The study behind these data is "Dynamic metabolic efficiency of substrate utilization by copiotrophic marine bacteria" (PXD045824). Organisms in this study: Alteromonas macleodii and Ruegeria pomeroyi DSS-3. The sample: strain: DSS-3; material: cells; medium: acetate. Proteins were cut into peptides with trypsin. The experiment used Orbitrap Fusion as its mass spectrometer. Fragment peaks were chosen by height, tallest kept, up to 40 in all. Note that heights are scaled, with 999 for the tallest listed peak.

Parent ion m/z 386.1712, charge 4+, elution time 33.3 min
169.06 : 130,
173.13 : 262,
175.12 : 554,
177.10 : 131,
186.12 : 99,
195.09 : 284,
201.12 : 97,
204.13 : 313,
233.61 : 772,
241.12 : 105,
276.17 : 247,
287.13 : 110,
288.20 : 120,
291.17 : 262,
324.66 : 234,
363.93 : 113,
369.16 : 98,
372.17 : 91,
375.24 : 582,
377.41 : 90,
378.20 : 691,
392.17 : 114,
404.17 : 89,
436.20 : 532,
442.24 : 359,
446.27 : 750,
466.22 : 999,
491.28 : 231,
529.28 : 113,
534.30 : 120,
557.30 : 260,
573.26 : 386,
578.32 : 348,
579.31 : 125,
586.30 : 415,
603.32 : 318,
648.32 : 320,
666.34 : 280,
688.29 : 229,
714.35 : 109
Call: QGFGHNNVDHC[+57.0215]TR [fairly high]
Elemental formula: C62H92N24O21S
Monoisotopic mass: 1540.6590 Da
Mass error: -2.1 ppm
Bond coverage: 5 of 12
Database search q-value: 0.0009
Measured neutral mass: 1540.656 Da
Order not fixed by the main ion series: Q1-V8
Labelled peaks:
| m/z | ion |
|---|---|
| 175.12 | y(1) +R |
| 276.17 | y(2) +T |
| 436.20 | y(3) +C[+57.0215] |
| 573.26 | y(4) +H |
| 287.13 | y(4) 2+ |
| 688.29 | y(5) +D |
| 169.06 | b(2)-NH3 |
| 372.17 | b(4)-H2O |
| 369.16 | b(7)-H2O 2+ |
Another precursor seems to contribute: RHGDLSISSGK, charge 3, m/z 386.21; its peaks: y(2) 204.13, y(3) 291.17, y(4) 378.20, b(4) 466.22, y(5) 491.28, y(6) 578.32, b(6) 666.34